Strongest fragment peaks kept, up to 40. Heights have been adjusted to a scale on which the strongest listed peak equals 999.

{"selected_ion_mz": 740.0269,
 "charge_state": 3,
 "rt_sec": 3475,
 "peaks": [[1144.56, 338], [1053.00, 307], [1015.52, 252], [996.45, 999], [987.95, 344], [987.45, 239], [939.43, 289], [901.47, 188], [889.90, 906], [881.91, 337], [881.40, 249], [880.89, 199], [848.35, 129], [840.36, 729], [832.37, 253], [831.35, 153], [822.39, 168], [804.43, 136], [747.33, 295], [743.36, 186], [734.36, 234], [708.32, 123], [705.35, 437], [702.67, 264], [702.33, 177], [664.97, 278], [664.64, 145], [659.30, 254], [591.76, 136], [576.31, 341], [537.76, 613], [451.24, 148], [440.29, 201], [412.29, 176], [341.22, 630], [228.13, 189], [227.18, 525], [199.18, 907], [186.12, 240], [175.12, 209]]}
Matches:
- ILNVVGEPVDEGGPVEATQTR and a calcium ion in place of two protons (+37.947 Da), position not fixed by the fragments [strong]
Source protein: ATP synthase subunit beta (atpD, A1B8P0)
Position in protein: 89-109
Taxon: Paracoccus denitrificans
Measured neutral mass: 2217.059 Da
Annotated peaks: 175.12 y1 | 576.31 y5 | 705.35 y6 | 804.43 y7 | 901.47 y8 | 451.24 y8++ | 1015.52 y10 | 1144.56 y11 | 840.36 y16++ | 889.90 y17++ | 939.43 y18++ | 996.45 y19++ | 664.64 y19+++ | 1053.00 y20++ | 702.33 y20+++ | 227.18 b2 | 341.22 b3 | 440.29 b4 | 831.35 y16-H2O++ | 880.89 y17-H2O++ | 987.45 y19-H2O++ | 987.95 y19-NH3++ | 199.18 a2 | 412.29 a4 | 734.36 prec-NH3+++ | 228.13 int(LN) | 664.97 y19+++ M+1 | 702.67 y20+++ M+1 | 881.40 y17-H2O++ M+1

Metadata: Taxonomy: Paracoccus denitrificans SD1. Sample conditions: material: cells. Protease used: trypsin. Peptides were fragmented with HCD and the spectra were recorded on Orbitrap Exploris 480.